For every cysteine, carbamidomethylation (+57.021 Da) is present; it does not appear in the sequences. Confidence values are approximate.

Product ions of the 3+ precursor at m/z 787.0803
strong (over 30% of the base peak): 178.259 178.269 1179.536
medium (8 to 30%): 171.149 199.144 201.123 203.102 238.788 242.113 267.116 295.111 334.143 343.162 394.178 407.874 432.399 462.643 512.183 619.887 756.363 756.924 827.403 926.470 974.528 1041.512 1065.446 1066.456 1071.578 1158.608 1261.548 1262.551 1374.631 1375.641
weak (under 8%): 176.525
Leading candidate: LDNASAFQGAIISPHYDSLLVK (prob. 0.60); something else (prob. 0.40)
Observed mass: 2358.219 Da
Fragment assignments: a2 = 201.123 | b3 = 343.162 | y14++ = 756.924 | y8 = 974.528 | y9 = 1071.578 | y10 = 1158.608

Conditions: Proteolysis was carried out with trypsin. Instrument = Orbitrap Fusion Lumos; fragmentation = HCD.